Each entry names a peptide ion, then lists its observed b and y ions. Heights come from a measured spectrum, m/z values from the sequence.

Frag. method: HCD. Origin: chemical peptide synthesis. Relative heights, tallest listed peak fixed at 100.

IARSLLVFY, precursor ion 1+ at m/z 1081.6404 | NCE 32
185.1284 | 17 = b2
329.1496 | 26 = y2
341.2296 | 90 = b3
428.2616 | 39 = b4
541.3456 | 33 = b5
654.4297 | 71 = b6
753.4981 | 86 = b7
897.5193 | 23 = y7
900.5665 | 100 = b8
968.5564 | 12 = y8

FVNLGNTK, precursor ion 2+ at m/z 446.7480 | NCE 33
147.1128 | 6 = y1
247.1441 | 21 = b2
248.1605 | 9 = y2
361.1870 | 11 = b3
362.2034 | 10 = y3
373.2138 | 1 = y7(2+)
419.2249 | 40 = y4
532.3090 | 25 = y5
646.3519 | 100 = y6
745.4203 | 19 = y7

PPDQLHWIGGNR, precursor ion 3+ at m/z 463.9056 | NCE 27
175.1190 | 4 = y1
195.1128 | 1 = b2
258.6481 | 1 = y5(2+)
289.1619 | 1 = y2
310.1397 | 3 = b3
344.6743 | 23 = b6(2+)
346.1833 | 4 = y3
351.6877 | 5 = y6(2+)
403.2048 | 74 = y4
420.2172 | 8 = y7(2+)
437.7140 | 32 = b7(2+)
476.7592 | 2 = y8(2+)
494.2560 | 6 = b8(2+)
516.2889 | 62 = y5
522.7667 | 1 = b9(2+)
540.7885 | 6 = y9(2+)
551.2775 | 18 = b10(2+)
551.2824 | 18 = b5
598.3020 | 12 = y10(2+)
608.2989 | 1 = b11(2+)
646.8284 | 100 = y11(2+)
688.3413 | 54 = b6
702.3682 | 40 = y6
839.4271 | 13 = y7
874.4206 | 4 = b7
952.5112 | 3 = y8
1080.5697 | 1 = y9

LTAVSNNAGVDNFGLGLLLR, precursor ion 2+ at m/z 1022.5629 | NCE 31
175.1190 | 13 = y1
215.1390 | 8 = b2
286.1761 | 14 = b3
288.2030 | 15 = y2
385.2445 | 10 = b4
401.2871 | 17 = y3
472.2766 | 5 = b5
514.3712 | 5 = y4
571.3926 | 30 = y5
684.4767 | 10 = y6
700.3624 | 6 = b7
741.4981 | 34 = y7
771.3995 | 9 = b8
888.5665 | 16 = y8
1002.6095 | 25 = y9
1117.6365 | 63 = y10
1216.7048 | 17 = y11
1273.7263 | 100 = y12
1344.7634 | 47 = y13
1458.8064 | 25 = y14
1572.8492 | 21 = y15
1643.8387 | 4 = b17
1659.8813 | 45 = y16